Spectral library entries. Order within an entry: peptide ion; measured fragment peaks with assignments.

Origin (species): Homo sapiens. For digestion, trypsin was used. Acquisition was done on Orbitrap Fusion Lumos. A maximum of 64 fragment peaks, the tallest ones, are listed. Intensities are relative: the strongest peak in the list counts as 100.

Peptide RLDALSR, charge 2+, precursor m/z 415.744
110.071 9
112.086 13 imm(R-NH3)
115.086 10
116.070 5
129.101 29
129.112 4 a1
130.061 5
140.081 4
143.117 9
147.112 8
157.107 9 y1-H2O
158.091 21 y1-NH3
171.112 10
175.118 57 y1
178.194 8
183.148 9
185.092 4
201.086 4
204.133 4
225.170 8
245.077 5
245.123 20 y2-NH3
260.196 7
262.151 4 y2
270.193 4 b2
313.233 4
316.113 6
326.173 4
329.192 4
344.975 8
361.218 7
365.684 5
368.193 8 b3-NH3
375.235 5 y3
385.219 40 b3
397.205 3
398.228 8
398.723 4
406.740 19 p-H2O++
407.232 100 p-NH3++
439.229 7 b4-NH3
446.271 53 y4
456.255 27 b4
471.172 8
476.246 6
524.317 5
541.345 11 a5
552.313 8 b5-NH3
561.297 22 y5
569.339 32 b5
572.291 4
589.329 27
626.363 6
628.374 11 a6
633.308 4
638.363 5 b6-H2O
639.350 6 b6-NH3
656.372 21 b6
657.365 10
674.381 40 y6
684.370 5
702.412 15
730.361 9
771.434 21
ID confidence: very strong

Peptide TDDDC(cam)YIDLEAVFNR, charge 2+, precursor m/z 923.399
159.112 12
167.158 13
175.401 13
183.149 32
185.164 16
211.144 44
217.080 18 b2
224.492 17
234.144 33
238.637 14
248.624 14
282.181 51
289.160 18 y2
347.230 20
353.216 19
395.160 41
436.232 44 y3
517.340 20
535.296 24 y4
606.333 34 y5
607.244 34
651.150 15
679.243 17
735.378 41 y6
736.391 24
746.443 49
830.470 44
848.461 60 y7
859.522 25
963.481 100 y8
1076.577 71 y9
1239.632 49 y10
1307.724 25
1308.702 20
1314.746 21
1399.657 44 y11
1449.770 25
ID confidence: very strong

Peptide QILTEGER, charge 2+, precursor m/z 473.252
101.070 3 a1
102.054 4 imm(E)
104.053 6
104.591 4
110.071 16
120.081 4
129.066 9
129.102 22
130.086 11
133.043 5
136.075 10
144.918 4
147.112 24
159.091 6
175.118 32 y1
178.218 7
183.113 5
185.165 7
187.144 5
196.144 45
197.128 26
213.159 6
214.155 38 a2
223.156 7
224.139 17 b2-H2O
228.133 9
242.151 8 b2
244.093 5
251.150 9
260.196 15
267.170 11
280.111 10
287.138 6 y2-NH3
299.138 12
310.173 6
313.594 5
328.192 5
343.679 6 y6-H2O++
361.182 26 y3
364.242 5
385.253 10
407.201 9
416.216 10
455.237 7
456.261 8
464.248 52 p-H2O++
490.225 29 y4
538.347 8
555.766 6
591.273 68 y5
630.356 7
653.367 10
686.384 9
688.306 6
694.361 8
695.355 6
704.356 100 y6
744.393 8
813.395 12
832.431 6
849.455 9
ID confidence: very strong